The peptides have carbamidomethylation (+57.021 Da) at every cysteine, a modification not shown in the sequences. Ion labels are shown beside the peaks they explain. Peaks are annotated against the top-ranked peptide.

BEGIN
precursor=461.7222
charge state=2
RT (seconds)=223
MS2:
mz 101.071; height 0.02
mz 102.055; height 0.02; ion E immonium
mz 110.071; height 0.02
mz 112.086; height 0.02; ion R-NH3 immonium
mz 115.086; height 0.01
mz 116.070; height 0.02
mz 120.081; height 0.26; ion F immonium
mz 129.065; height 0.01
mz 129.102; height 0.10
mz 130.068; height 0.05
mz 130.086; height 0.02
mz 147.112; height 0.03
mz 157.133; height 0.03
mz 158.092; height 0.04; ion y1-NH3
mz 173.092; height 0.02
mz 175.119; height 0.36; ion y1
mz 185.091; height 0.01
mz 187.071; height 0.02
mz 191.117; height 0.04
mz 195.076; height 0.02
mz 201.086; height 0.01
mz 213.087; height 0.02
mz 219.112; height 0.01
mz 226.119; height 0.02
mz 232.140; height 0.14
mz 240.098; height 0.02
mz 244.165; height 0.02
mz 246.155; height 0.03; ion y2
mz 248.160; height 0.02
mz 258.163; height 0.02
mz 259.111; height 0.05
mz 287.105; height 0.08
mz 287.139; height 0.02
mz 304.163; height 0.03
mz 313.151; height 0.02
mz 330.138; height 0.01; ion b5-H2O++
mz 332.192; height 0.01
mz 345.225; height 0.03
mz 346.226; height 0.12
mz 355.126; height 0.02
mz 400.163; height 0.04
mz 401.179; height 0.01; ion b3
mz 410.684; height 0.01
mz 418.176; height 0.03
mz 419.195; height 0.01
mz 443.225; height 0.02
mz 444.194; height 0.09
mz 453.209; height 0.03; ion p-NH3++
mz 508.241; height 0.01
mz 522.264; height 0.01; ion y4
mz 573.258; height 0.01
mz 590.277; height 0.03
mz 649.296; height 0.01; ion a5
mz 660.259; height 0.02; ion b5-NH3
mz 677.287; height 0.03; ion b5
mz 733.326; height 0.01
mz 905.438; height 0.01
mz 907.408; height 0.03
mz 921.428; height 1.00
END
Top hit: REDFEAR (leaning)

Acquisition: The proteins underwent trypsin digestion. Note that the instrument was Orbitrap Fusion Lumos.